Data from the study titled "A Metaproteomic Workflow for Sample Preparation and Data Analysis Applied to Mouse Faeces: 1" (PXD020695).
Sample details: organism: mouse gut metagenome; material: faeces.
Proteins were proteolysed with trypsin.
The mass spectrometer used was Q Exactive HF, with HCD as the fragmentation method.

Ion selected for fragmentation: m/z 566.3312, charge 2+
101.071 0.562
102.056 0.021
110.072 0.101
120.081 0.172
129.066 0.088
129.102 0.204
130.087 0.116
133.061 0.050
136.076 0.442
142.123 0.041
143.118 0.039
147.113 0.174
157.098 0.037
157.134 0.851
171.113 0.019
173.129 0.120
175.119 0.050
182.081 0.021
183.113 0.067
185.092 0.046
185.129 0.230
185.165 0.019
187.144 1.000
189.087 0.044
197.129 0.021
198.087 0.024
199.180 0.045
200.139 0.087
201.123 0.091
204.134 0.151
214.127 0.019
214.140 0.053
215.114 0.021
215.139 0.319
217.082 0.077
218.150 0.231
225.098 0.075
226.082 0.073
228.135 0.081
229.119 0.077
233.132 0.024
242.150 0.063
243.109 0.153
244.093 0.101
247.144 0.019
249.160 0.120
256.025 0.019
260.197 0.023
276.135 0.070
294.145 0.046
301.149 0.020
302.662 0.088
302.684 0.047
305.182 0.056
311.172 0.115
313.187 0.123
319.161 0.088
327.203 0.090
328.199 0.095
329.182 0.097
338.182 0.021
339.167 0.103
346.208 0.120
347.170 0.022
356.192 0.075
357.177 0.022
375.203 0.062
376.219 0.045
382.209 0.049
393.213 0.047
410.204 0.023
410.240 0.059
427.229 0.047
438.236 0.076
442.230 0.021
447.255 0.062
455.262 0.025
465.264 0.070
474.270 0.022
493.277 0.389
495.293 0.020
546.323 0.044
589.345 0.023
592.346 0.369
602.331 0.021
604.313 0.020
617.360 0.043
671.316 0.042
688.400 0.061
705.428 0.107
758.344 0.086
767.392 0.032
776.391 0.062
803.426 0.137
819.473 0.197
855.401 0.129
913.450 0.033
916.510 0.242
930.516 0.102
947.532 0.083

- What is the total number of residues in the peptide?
  Number of residues: 10.

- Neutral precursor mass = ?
  1130.648 Da. Working: subtract the proton mass 1.00728 from the m/z, then multiply by 2.

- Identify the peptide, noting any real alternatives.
  1. AIQNIVFQAK	99%

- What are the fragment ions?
  101.071 is immonium Q, 120.081 is immonium F, 129.102 is y1-H2O, 130.087 is y1-NH3, 147.113 is y1, 157.134 is a2, 185.129 is b2, 200.139 is y2-H2O, 201.123 is y2-NH3, 218.150 is y2, 313.187 is b3, 327.203 is internal-NIV, 328.199 is y3-H2O, 329.182 is y3-NH3, 346.208 is y3, 347.170 is internal-FQA, 356.192 is internal-IQN, 375.203 is internal-VFQ, 410.204 is b4-NH3, 410.240 is y7++, 427.229 is b4, 455.262 is internal-QNIV, 474.270 is y8++, 493.277 is y4, 592.346 is y5, 688.400 is y6-NH3, 705.428 is y6, 819.473 is y7, 947.532 is y8